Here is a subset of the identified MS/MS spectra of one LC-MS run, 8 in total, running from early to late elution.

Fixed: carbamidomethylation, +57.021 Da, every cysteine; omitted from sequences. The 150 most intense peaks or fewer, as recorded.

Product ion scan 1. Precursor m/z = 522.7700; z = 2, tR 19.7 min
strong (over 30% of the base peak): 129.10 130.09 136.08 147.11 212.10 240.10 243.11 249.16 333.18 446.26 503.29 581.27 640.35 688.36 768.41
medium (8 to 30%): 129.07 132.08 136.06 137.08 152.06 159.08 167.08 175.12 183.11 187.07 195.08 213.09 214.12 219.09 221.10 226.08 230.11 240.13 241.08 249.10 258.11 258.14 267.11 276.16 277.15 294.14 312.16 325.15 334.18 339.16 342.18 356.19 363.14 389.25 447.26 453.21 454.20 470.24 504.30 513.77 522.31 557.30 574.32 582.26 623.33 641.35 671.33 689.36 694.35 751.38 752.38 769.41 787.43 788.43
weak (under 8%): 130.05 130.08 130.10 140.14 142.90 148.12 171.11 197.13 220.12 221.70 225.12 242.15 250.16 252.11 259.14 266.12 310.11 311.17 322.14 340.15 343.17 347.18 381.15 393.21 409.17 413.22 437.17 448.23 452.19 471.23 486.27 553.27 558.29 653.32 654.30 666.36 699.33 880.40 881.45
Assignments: 333.18 -> y_3, 129.10 -> y_1-H2O, 130.09 -> y_1-NH3, 147.11 -> y_1, 240.10 -> b_2-H2O, 688.36 -> y_6, 446.26 -> y_4, 581.27 -> b_5-H2O, 787.43 -> y_7, 241.08 -> b_2-NH3, 557.30 -> y_5-NH3, 258.14 -> y_2-H2O, 339.16 -> b_3-H2O, 230.11 -> a_2, 751.38 -> b_7-H2O, 671.33 -> y_6-NH3, 453.21 -> b_4-H2O, 342.18 -> int. VNQ, 276.16 -> y_2, 447.26 -> y_4 13C, 752.38 -> b_7-H2O 13C, 574.32 -> y_5, 689.36 -> y_6 13C, 788.43 -> y_7 13C, 258.11 -> b_2, 694.35 -> b_6-H2O, 334.18 -> y_3 13C, 356.19 -> int. NQL, 513.77 -> precursor-H2O²⁺, 148.12 -> y_1 13C, 340.15 -> b_3-NH3
Proposed peptides:
1. QEVNQLGEK	99%
Elemental formula: C43H73N13O17 | Calculated monoisotopic mass: 1043.5247 Da | Bonds covered: 7 of 8 | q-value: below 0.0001 | Measured neutral mass: 1043.525 Da
Likely interfering peptide: YLQHNITR/2 at m/z 522.78, with 175.12 -> y_1, 277.15 -> b_2, 389.25 -> y_3, 503.29 -> y_4, 640.35 -> y_5, 768.41 -> y_6

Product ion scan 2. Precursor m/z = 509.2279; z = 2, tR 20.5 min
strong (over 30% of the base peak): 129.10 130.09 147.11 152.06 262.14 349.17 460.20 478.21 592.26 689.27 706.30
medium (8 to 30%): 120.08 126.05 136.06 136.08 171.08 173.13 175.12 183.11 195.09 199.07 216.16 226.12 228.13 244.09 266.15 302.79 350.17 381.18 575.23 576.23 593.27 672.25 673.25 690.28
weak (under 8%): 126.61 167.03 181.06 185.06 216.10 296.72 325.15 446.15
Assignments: 129.10 -> y_1-H2O, 147.11 -> y_1, 349.17 -> y_3, 130.09 -> y_1-NH3, 592.26 -> y_5, 262.14 -> y_2, 706.30 -> y_6, 478.21 -> y_4, 460.20 -> y_4-H2O, 689.27 -> y_6-NH3, 171.08 -> a_2, 228.13 -> int. LN, 690.28 -> y_6-NH3 13C, 199.07 -> b_2, 244.09 -> int. NE, 350.17 -> y_3 13C, 575.23 -> y_5-NH3, 181.06 -> b_2-H2O, 216.10 -> int. NE-CO
Proposed peptides:
1. (-17.03)-QSLNNESDK	99%
Elemental formula: C40H64N12O19 | Calculated monoisotopic mass: 1016.4411 Da | Bonds covered: 7 of 8 | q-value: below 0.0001 | Measured neutral mass: 1016.441 Da

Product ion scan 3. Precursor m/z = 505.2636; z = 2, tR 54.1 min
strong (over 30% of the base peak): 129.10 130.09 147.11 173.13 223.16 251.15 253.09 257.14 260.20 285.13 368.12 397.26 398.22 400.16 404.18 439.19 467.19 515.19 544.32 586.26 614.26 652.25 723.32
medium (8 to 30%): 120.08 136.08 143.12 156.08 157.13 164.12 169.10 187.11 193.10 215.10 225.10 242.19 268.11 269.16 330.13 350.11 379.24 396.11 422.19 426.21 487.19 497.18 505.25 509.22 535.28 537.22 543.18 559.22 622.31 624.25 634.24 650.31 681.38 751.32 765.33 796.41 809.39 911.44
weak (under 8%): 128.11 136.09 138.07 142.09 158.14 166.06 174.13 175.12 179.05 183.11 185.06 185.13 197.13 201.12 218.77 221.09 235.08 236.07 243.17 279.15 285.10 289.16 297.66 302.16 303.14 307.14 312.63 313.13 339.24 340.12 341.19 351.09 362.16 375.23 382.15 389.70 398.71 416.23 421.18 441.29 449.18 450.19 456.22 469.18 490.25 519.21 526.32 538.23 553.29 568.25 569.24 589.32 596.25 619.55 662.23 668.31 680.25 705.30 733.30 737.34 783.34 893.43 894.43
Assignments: 147.11 -> y_1, 129.10 -> y_1-H2O, 130.09 -> y_1-NH3, 173.13 -> a_2, 260.20 -> y_2, 136.08 -> immonium Y, 242.19 -> y_2-H2O, 809.39 -> y_7, 375.23 -> y_3, 589.32 -> y_5, 201.12 -> b_2, 490.25 -> y_4, 174.13 -> a_2 13C, 243.17 -> y_2-NH3, 183.11 -> b_2-H2O
Proposed peptides:
1. SLGYVDDLK	99%
Elemental formula: C45H72N10O16 | Calculated monoisotopic mass: 1008.5128 Da | Bonds covered: 6 of 8 | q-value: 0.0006 | Measured neutral mass: 1008.513 Da

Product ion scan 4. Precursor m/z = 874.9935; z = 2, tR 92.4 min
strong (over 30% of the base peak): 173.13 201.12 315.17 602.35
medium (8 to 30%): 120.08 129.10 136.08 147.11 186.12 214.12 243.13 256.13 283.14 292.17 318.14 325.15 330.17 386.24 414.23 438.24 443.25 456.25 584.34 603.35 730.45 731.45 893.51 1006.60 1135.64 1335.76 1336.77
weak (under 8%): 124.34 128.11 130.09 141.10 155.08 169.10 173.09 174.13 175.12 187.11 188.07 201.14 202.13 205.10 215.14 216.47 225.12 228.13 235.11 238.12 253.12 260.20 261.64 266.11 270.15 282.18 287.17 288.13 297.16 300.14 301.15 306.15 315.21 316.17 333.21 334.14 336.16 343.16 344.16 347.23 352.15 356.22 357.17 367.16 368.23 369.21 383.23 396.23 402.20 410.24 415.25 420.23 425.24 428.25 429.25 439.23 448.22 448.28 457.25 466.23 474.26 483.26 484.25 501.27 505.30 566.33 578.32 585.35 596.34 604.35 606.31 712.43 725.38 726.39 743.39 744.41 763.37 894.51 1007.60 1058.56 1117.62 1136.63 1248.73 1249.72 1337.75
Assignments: 602.35 -> y_6, 173.13 -> a_2, 315.17 -> b_3, 201.12 -> b_2, 186.12 -> int. NV-CO, 603.35 -> y_6 13C, 129.10 -> y_1-H2O, 730.45 -> y_7, 214.12 -> int. NV, 330.17 -> int. SLE, 584.34 -> y_6-H2O, 1335.76 -> y_12, 893.51 -> y_8, 136.08 -> immonium Y, 292.17 -> int. YK, 1006.60 -> y_9, 283.14 -> int. NVS-H2O, 443.25 -> int. SLEL, 243.13 -> int. LE, 414.23 -> b_4, 147.11 -> y_1, 1135.64 -> y_10, 256.13 -> int. PGT, 456.25 -> int. PGTSI, 386.24 -> a_4, 731.45 -> y_7 13C, 894.51 -> y_8 13C, 228.13 -> int. LN, 301.15 -> int. NVS, 316.17 -> b_3 13C, 1248.73 -> y_11, 343.16 -> int. PGTS, 130.09 -> y_1-NH3, 1007.60 -> y_9 13C, 396.23 -> b_4-H2O, 202.13 -> b_2 13C, 483.26 -> b_5-H2O, 501.27 -> b_5, 169.10 -> int. VS-H2O, 505.30 -> y_5, 287.17 -> a_3, 174.13 -> a_2 13C, 484.25 -> b_5-NH3, 596.34 -> b_6-H2O, 356.22 -> int. LEL, 604.35 -> y_6 13C2, 1117.62 -> y_10-H2O, 347.23 -> y_3, 215.14 -> int. LE-CO, 297.16 -> b_3-H2O, 260.20 -> y_2, 712.43 -> y_7-H2O, 725.38 -> b_7-H2O, 448.28 -> y_4, 743.39 -> b_7, 238.12 -> int. PGT-H2O, 225.12 -> int. LE-H2O, 155.08 -> int. PG, 457.25 -> int. PGTSI 13C, 187.11 -> int. VS
Proposed peptides:
1. SLNVSLELYKPGTSIK	99%
Elemental formula: C79H133N19O25 | Calculated monoisotopic mass: 1747.9720 Da | Bonds covered: 14 of 15 | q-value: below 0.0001 | Measured neutral mass: 1747.972 Da

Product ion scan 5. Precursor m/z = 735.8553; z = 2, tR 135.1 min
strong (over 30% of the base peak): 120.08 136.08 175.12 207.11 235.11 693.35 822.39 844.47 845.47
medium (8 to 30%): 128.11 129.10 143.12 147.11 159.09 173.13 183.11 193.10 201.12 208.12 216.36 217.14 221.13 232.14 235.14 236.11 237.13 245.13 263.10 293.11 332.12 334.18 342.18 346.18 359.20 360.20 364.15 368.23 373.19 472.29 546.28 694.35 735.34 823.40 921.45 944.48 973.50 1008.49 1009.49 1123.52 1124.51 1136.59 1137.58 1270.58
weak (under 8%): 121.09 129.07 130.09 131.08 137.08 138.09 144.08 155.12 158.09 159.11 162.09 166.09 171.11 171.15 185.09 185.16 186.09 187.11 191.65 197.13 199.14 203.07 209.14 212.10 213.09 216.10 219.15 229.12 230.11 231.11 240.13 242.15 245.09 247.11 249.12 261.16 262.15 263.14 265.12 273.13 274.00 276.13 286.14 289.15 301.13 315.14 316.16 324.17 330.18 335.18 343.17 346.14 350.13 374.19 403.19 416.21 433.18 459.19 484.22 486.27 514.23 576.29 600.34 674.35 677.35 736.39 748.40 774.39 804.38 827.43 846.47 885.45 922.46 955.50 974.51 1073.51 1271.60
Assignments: 120.08 -> immonium F, 822.39 -> y_6, 175.12 -> y_1, 693.35 -> y_5, 1008.49 -> y_8, 173.13 -> a_2, 1123.52 -> y_9, 201.12 -> b_2, 546.28 -> y_4, 823.40 -> y_6 13C, 1270.58 -> y_10, 921.45 -> y_7, 360.20 -> y_3, 1009.49 -> y_8 13C, 159.09 -> immonium W, 183.11 -> b_2-H2O, 232.14 -> y_2, 364.15 -> int. TFD, 332.12 -> int. FDS-H2O, 694.35 -> y_5 13C, 158.09 -> y_1-NH3, 922.46 -> y_7 13C, 1271.60 -> y_10 13C, 346.14 -> int. TFD-H2O, 343.17 -> y_3-NH3, 121.09 -> immonium F 13C, 804.38 -> y_6-H2O, 350.13 -> int. FDS, 330.18 -> b_3-H2O
Proposed peptides:
1. VTFDSVEFWQGR	99%
Elemental formula: C68H95N17O20 | Calculated monoisotopic mass: 1469.6939 Da | Bonds covered: 10 of 11 | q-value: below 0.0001 | Measured neutral mass: 1469.696 Da
Likely interfering peptide: SFVYEPFQIPSR/2 at m/z 735.37, with 235.11 -> b_2, 334.18 -> b_3, 359.20 -> y_3, 472.29 -> y_4, 600.34 -> y_5, 844.47 -> y_7

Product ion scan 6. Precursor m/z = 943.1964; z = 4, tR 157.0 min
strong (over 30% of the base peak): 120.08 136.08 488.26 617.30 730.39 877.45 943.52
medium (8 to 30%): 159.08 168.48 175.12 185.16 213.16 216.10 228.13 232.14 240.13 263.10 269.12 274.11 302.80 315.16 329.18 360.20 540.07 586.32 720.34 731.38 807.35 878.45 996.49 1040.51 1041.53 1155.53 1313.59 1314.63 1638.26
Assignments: 136.08 -> immonium Y, 120.08 -> immonium F, 617.30 -> y_5, 730.39 -> y_6, 488.26 -> y_4, 877.45 -> y_7, 175.12 -> y_1, 360.20 -> y_3, 240.13 -> b_3-H2O, 1040.51 -> y_8, 1155.53 -> y_9, 878.45 -> y_7 13C, 228.13 -> int. NL, 216.10 -> int. TN, 329.18 -> int. TNL, 586.32 -> b_6, 315.16 -> int. VTN, 274.11 -> int. SAD, 159.08 -> b_2
Proposed peptides:
1. GTVTNLIMSGYQTAYHPPYYAQSADYFIEQANR	90%
Elemental formula: C170H245N43O53S | Calculated monoisotopic mass: 3768.7519 Da | Bonds covered: 10 of 32 | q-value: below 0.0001 | Measured neutral mass: 3768.756 Da

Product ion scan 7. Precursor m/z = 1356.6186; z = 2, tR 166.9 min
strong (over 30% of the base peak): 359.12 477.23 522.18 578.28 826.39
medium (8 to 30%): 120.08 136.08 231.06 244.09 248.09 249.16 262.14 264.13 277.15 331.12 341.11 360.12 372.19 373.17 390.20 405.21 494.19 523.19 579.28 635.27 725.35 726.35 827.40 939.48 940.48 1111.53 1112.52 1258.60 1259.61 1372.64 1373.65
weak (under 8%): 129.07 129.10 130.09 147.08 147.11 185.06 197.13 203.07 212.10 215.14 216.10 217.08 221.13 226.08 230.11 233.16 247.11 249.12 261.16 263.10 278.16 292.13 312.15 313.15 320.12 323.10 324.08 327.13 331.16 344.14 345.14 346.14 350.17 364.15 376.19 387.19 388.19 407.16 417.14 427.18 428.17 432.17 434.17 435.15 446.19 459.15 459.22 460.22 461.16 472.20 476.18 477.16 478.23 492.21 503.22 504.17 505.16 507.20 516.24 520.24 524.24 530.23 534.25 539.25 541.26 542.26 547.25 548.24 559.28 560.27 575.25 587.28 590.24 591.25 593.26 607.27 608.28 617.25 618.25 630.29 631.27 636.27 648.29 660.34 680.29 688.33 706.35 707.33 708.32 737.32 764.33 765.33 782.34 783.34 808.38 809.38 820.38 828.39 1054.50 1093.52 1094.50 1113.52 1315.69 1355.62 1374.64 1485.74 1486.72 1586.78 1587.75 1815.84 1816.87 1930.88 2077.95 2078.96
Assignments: 359.12 -> b_3, 522.18 -> b_4, 578.28 -> y_5, 477.23 -> y_4, 826.39 -> y_7, 725.35 -> y_6, 1111.53 -> y_10, 231.06 -> b_2, 939.48 -> y_8, 635.27 -> b_5, 244.09 -> int. DQ, 262.14 -> y_2, 827.40 -> y_7 13C, 494.19 -> a_4, 1372.64 -> y_12, 120.08 -> immonium F, 277.15 -> int. YL, 136.08 -> immonium Y, 1258.60 -> y_11, 1112.52 -> y_10 13C, 360.12 -> b_3 13C, 726.35 -> y_6 13C, 249.16 -> int. YL-CO, 341.11 -> b_3-H2O, 373.17 -> y_3-NH3, 523.19 -> b_4 13C, 579.28 -> y_5 13C, 390.20 -> y_3, 940.48 -> y_8 13C, 331.12 -> a_3, 1259.61 -> y_11 13C, 372.19 -> y_3-H2O, 405.21 -> int. QYL, 264.13 -> int. QY-CO, 782.34 -> b_6, 407.16 -> int. DQY, 203.07 -> a_2, 230.11 -> int. TQ, 1054.50 -> y_9, 1485.74 -> y_13, 478.23 -> y_4 13C, 617.25 -> b_5-H2O, 292.13 -> int. QY, 1586.78 -> y_14, 432.17 -> int. TSQD, 434.17 -> int. NFGD, 129.10 -> y_1-H2O, 249.12 -> int. TF, 504.17 -> b_4-H2O, 147.11 -> y_1, 636.27 -> b_5 13C, 539.25 -> int. YLFD, 233.16 -> int. LF-CO, 607.27 -> a_5, 505.16 -> b_4-NH3, 618.25 -> b_5-NH3, 560.27 -> y_5-H2O, 459.22 -> y_4-H2O, 376.19 -> int. LFD, 216.10 -> int. SQ, 364.15 -> int. FDT, 446.19 -> int. DTQT, 263.10 -> int. FD, 221.13 -> int. TF-CO, 346.14 -> int. FDT-H2O, 707.33 -> y_6-H2O, 212.10 -> int. TQ-H2O, 783.34 -> b_6 13C, 313.15 -> int. TQT-H2O, 215.14 -> int. TL, 808.38 -> y_7-H2O, 261.16 -> int. LF, 1930.88 -> y_17, 217.08 -> int. DT, 708.32 -> y_6-NH3, 320.12 -> int. FGD, 764.33 -> b_6-H2O, 809.38 -> y_7-H2O 13C, 197.13 -> int. TL-H2O, 331.16 -> int. TQT, 327.13 -> int. DTQ-H2O, 2077.95 -> y_18, 1094.50 -> y_10-NH3, 350.17 -> int. TFT, 2078.96 -> y_18 13C, 520.24 -> int. DQYL, 130.09 -> y_1-NH3, 460.22 -> y_4-H2O 13C, 345.14 -> int. DTQ, 1113.52 -> y_10 13C2, 492.21 -> int. FDTQ, 828.39 -> y_7 13C2, 278.16 -> int. YL 13C, 1093.52 -> y_10-H2O
Proposed peptides:
1. DDQYLFDTQTLNFGDITFTSQDK	99%
Elemental formula: C120H174N28O44 | Calculated monoisotopic mass: 2711.2239 Da | Bonds covered: 19 of 22 | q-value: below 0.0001 | Measured neutral mass: 2711.223 Da

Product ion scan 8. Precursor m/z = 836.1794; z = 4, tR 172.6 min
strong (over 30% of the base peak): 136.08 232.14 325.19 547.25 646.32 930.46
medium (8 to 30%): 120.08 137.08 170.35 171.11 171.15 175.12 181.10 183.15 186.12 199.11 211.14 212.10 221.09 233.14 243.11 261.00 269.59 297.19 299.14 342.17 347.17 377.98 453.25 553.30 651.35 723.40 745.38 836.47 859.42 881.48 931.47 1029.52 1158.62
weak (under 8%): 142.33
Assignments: 136.08 -> immonium Y, 232.14 -> y_2, 930.46 -> y_9, 646.32 -> y_6, 325.19 -> int. PNL, 547.25 -> y_5, 171.11 -> int. GI, 212.10 -> int. PN, 931.47 -> y_9 13C, 553.30 -> int. PNLLD, 859.42 -> y_8, 347.17 -> y_3, 453.25 -> int. PLNQ, 221.09 -> int. YG, 199.11 -> int. PT, 183.15 -> int. PL-CO, 881.48 -> b_9, 243.11 -> int. NQ, 745.38 -> y_7, 211.14 -> int. PL, 651.35 -> int. PTPLNQ, 1029.52 -> y_10, 175.12 -> y_1, 137.08 -> immonium Y 13C, 181.10 -> int. PT-H2O, 233.14 -> y_2 13C
Proposed peptides:
1. ASPNLLDGIVVEYYGAPTPLNQVANVVAEDGR	90%
Elemental formula: C148H233N39O49 | Calculated monoisotopic mass: 3340.6939 Da | Bonds covered: 10 of 31 | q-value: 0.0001 | Measured neutral mass: 3340.688 Da

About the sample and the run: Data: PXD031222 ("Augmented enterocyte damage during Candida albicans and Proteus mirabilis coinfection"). Species in the dataset: Candida albicans and Proteus mirabilis HI4320. Sample details: strain: HI4320; medium: KBM cell culture medium; treatment: none (unconditioned medium); time: 5 h. Protease for the digest: trypsin. The peptides were measured on Q Exactive HF.